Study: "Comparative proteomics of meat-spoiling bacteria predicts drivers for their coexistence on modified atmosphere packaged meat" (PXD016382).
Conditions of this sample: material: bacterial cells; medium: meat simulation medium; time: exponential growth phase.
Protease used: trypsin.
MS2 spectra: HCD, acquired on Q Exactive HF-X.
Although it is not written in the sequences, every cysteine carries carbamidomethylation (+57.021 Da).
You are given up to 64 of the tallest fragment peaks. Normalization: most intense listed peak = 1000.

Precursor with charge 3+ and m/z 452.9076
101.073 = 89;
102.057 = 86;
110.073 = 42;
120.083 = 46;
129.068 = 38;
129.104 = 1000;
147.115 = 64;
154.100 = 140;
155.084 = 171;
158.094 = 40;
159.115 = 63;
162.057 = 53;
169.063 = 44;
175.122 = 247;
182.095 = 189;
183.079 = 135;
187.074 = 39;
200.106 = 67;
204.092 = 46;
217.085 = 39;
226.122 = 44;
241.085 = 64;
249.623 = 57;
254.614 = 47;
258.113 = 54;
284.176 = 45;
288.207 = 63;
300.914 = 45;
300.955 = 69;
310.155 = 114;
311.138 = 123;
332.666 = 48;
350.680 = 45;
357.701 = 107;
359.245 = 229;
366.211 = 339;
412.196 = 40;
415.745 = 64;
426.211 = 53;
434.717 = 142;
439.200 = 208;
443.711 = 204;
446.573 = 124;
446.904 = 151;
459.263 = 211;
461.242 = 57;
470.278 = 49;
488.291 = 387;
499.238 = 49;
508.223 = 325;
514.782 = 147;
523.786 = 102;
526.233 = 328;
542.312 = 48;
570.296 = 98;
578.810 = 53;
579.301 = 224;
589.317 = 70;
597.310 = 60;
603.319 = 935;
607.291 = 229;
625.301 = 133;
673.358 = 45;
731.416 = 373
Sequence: [Gln->pyro-Glu]-QAQESVKDEAIR
Reliability: 90%
Modified residues: cyclisation to pyroglutamate on the N-terminus | Error: +24.2 ppm | Matched intensity: 50% | Bond coverage: 10 of 11 | From protein: Small ribosomal subunit protein uS2 (rpsB, A0A1D2K665) | Position in protein: 75-86 | Protein's organism: Brochothrix thermosphacta | Observed mass: 1355.701 Da | Order not fixed by the main ion series: Q1-A2
Peak annotations: imm(Q) at 101.073, imm(E) at 102.057, a2 at 155.084, y1-NH3 at 158.094, y1 at 175.122, b2 at 183.079, internal AQ at 200.106, internal ES at 217.085, internal QE at 258.113, y2 at 288.207, b3 at 311.138, y6-NH3^2+ at 357.701, y3 at 359.245, y6^2+ at 366.211, y7^2+ at 415.745, precursor-H2O^3+ at 446.904, y8^2+ at 459.263, y4-H2O at 470.278, y4 at 488.291, y9-H2O^2+ at 514.782, y9^2+ at 523.786, y10-H2O^2+ at 578.810, y10-NH3^2+ at 579.301, y5 at 603.319, y6 at 731.416